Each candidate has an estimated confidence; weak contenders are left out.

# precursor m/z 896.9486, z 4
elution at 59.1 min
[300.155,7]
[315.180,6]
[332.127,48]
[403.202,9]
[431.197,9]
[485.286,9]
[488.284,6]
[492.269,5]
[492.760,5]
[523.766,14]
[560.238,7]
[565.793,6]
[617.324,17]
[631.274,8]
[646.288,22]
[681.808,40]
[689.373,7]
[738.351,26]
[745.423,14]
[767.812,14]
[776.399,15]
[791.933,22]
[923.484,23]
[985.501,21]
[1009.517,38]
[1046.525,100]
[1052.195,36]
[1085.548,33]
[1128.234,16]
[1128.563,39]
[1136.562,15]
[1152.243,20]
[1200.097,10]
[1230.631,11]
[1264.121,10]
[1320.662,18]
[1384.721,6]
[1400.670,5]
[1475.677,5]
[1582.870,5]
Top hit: MAEVEAWKLQQLEEVRQQEEEQQKEELAR
Match probability: 90%
Modified residues: none
Molecular formula: C152H246N44O54S
Error: +2.1 ppm
Matched intensity: 44%
From protein: Targeting protein for Xklp2 (Tpx2, A2APB8)
Location: 677-705
Species: Mus musculus
Order taken from the database: M1-A2, Q11-E20, E21-Q23, E26-R29
Marked peaks:
300.16: int(AEV)
332.13: b3
403.20: a4
431.20: b4
488.28: y4
492.27: y8-18^2+
492.76: y8-17^2+
560.24: b5
565.79: y9^2+
617.32: y5
631.27: b6
745.42: y6
923.48: y22^3+
985.50: y23^3+
1052.20: y25^3+
1128.23: y27^3+
1128.56: y27^3+ M+1
1200.10: y19^2+
1264.12: y20^2+
1320.66: y21^2+
1384.72: y22^2+

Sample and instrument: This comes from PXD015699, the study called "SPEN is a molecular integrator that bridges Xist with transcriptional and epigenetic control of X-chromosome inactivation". The sample derives from Mus musculus. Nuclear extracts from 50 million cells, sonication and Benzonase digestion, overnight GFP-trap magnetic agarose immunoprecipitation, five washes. Recorded for this sample: material: nuclear extract; extract: GFP-trap immunoprecipitate. Proteins were proteolysed with trypsin. Instrument: Q Exactive HF-X; fragmentation: HCD.